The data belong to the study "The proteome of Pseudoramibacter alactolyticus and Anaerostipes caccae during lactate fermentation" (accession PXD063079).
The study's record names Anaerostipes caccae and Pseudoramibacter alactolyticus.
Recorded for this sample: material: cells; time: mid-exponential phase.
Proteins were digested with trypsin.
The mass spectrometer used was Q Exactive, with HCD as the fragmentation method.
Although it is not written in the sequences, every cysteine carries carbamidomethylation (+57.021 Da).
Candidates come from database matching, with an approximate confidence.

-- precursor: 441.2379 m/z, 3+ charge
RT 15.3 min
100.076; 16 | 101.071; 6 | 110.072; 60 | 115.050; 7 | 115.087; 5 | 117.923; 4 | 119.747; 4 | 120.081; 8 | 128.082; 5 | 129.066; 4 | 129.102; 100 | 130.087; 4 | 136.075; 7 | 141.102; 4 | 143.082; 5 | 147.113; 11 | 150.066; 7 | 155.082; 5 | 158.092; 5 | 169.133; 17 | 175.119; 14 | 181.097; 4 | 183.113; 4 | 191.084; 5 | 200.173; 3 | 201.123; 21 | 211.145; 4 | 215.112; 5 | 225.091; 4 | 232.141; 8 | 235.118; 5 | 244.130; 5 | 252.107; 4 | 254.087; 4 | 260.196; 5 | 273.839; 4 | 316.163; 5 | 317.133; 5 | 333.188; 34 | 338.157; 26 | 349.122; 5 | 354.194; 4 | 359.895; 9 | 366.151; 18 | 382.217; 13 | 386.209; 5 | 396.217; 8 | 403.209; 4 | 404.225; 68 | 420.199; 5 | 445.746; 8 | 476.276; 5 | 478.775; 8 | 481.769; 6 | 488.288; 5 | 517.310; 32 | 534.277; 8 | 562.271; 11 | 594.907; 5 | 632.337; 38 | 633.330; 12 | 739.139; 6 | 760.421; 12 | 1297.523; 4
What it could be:
  GGNHPVKDLATGR - almost certain
Elemental formula: C55H92N20O18 | Calculated mass: 1320.6898 Da | Precursor mass error: +1.5 ppm | Cleavages seen: 9 of 12 | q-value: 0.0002 | Protein: Carbamoyl phosphate synthase small chain (carA, B0M8Z6) | Location: 270-282 | Species: Anaerostipes caccae | Observed mass: 1320.692 Da | Order taken from the database: N3-H4, P5-V6
Assignments:
- 110.07: H immonium
- 115.05: b2
- 158.09: y1-NH3
- 175.12: y1
- 215.11: y2-NH3
- 232.14: y2
- 235.12: int HP
- 244.13: int KD
- 252.11: int NH
- 316.16: y3-NH3
- 333.19: y3
- 338.16: a4
- 349.12: b4-NH3
- 366.15: b4
- 386.21: y4-H2O
- 404.23: y4
- 478.78: y9^2
- 517.31: y5
- 534.28: a6
- 562.27: b6
- 632.34: y6
- 760.42: y7